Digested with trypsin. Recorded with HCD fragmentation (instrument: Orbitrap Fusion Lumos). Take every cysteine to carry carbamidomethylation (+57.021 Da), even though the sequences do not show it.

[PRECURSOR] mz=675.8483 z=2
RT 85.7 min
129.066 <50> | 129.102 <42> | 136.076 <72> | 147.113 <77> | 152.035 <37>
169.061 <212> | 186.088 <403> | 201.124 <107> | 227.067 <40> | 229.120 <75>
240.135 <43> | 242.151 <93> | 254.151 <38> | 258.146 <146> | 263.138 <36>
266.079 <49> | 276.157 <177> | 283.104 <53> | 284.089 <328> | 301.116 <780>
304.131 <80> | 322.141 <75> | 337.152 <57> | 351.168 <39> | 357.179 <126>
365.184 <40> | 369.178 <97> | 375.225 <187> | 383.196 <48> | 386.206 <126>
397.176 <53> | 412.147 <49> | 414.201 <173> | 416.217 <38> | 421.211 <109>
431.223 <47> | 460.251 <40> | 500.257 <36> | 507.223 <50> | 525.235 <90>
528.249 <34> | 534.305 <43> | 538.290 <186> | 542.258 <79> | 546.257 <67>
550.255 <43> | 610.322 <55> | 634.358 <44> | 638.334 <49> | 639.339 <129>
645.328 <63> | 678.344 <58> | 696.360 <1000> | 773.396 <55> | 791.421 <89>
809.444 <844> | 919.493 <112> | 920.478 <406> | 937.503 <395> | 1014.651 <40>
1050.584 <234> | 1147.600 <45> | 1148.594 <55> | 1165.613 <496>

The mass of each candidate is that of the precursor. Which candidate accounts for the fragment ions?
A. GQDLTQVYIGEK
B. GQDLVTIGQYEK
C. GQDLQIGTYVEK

The answer is C. b and y ion matches: 8 for A, 8 for B and 14 for C.

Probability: 99%
Annotation:
147.113,y1
276.157,y2
375.225,y3
538.290,y4
639.339,y5
696.360,y6
809.444,y7
937.503,y8
1050.584,y9
1165.613,y10
186.088,b2
301.116,b3
414.201,b4
542.258,b5
129.102,y1-18
258.146,y2-18
678.344,y6-18
919.493,y8-18
920.478,y8-17
460.251,y8-18^2
1147.600,y10-18
1148.594,y10-17
638.334,y11-18^2
169.061,b2-17
283.104,b3-18
284.089,b3-17
397.176,b4-17
525.235,b5-17
386.206,a4
201.124,int(DL-28)
229.120,int(DL)
242.151,int(LQ)
263.138,int(YV)
304.131,int(GTY-18)
322.141,int(GTY)
357.179,int(QDL)
421.211,int(GTYV)
136.076,imm Y